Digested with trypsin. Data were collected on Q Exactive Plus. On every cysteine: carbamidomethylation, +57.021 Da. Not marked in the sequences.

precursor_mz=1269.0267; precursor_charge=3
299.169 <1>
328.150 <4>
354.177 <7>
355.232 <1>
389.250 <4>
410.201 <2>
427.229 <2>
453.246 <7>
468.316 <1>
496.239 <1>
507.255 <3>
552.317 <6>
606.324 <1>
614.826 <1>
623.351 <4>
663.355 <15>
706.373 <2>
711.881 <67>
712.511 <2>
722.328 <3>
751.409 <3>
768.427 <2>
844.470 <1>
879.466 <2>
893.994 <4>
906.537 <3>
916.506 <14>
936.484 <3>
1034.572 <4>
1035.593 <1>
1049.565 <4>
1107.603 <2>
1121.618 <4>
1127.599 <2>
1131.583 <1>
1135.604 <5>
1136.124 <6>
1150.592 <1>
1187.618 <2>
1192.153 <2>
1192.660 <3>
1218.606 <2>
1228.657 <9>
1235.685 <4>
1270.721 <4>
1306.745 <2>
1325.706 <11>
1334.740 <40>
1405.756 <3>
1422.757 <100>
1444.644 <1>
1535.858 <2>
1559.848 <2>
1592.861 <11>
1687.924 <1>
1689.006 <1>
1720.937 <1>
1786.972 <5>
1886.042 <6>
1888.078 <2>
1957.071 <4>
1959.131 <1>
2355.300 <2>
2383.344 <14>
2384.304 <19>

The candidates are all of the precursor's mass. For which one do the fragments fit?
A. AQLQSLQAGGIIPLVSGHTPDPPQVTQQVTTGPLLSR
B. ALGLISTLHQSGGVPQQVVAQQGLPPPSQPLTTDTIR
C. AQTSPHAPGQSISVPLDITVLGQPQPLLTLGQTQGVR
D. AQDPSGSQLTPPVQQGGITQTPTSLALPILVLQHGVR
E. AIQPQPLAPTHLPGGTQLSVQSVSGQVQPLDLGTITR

B, ALGLISTLHQSGGVPQQVVAQQGLPPPSQPLTTDTIR. Matched b and y ions by option: 0 for A, 31 for B, 0 for C, 0 for D and 4 for E.

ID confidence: confident, 99%
Peak assignments:
- y13, 1422.76
- y13++, 711.88
- b14, 1334.74
- y12++, 663.36
- b24, 2383.34
- y8, 916.51
- y12, 1325.71
- y15, 1592.86
- y11, 1228.66
- internal VPQQ, 453.25
- internal PQQ, 354.18
- b11-H2O++, 552.32
- b19, 1886.04
- b23++, 1135.60
- b18, 1786.97
- b13, 1235.69
- y3, 389.25
- internal PQQVVA, 623.35
- b11, 1121.62
- b21-NH3++, 1034.57
- b20, 1957.07
- b18++, 893.99
- b9, 906.54
- internal PPPSQ, 507.26
- b24++ 13C, 1192.66
- a14, 1306.75
- b16, 1559.85
- a24, 2355.30
- y6, 706.37
- y22++, 1187.62
- y14++, 768.43
- b24++, 1192.15
- internal VAQQ, 427.23
- internal PPSQ, 410.20
- y14, 1535.86
- y11++, 614.83
- b17, 1687.92
- y10, 1131.58
- y11-NH3++, 606.32
- y16, 1720.94
- b5, 468.32
- b17++, 844.47
- b4, 355.23
- internal VAQ, 299.17